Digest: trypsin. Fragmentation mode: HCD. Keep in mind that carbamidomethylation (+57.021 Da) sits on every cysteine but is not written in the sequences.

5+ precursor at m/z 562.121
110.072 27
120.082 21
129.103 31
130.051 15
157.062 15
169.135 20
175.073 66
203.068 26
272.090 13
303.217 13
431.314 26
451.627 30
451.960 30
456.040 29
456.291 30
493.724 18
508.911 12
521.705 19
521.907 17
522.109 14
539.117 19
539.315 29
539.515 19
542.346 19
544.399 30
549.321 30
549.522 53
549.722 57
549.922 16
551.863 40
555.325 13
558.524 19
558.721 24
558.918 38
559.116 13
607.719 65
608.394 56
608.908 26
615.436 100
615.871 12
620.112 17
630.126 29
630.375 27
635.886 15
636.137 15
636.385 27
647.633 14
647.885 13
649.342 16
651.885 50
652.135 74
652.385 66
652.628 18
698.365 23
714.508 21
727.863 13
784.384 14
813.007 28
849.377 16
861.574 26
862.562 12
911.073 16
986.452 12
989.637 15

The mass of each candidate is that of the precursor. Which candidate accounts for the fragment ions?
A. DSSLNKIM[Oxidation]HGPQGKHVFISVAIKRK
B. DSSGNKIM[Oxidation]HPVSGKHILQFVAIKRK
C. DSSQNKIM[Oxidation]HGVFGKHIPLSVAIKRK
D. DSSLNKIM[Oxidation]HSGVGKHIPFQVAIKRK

B. Matches (b and y ions) = 7 for A, 20 for B, 7 for C and 8 for D.

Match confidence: firm
Peak labels:
303.217 → y2
431.314 → y3
544.399 → y4
615.436 → y5
714.508 → y6
861.574 → y7
989.637 → y8
551.863 → y9^2
451.627 → y11^3
813.007 → y14^2
542.346 → y14^3
911.073 → y16^2
607.719 → y16^3
539.117 → y24^5
203.068 → b2
849.377 → b8
986.452 → b9
493.724 → b9^2
727.863 → b14^2
649.342 → b18^3
698.365 → b19^3
129.103 → y1-18
272.090 → b3-18
175.073 → a2
549.321 → parent-64^5
558.524 → parent-18^5
558.721 → parent-17^5
110.072 → immonium H
120.082 → immonium F
451.960 → y11^3 13C
539.315 → y24^5 13C
539.515 → y24^5 13C2
549.522 → parent-64^5 13C
549.722 → parent-64^5 13C2
549.922 → parent-64^5 13C3
558.918 → parent-17^5 13C
559.116 → parent-17^5 13C2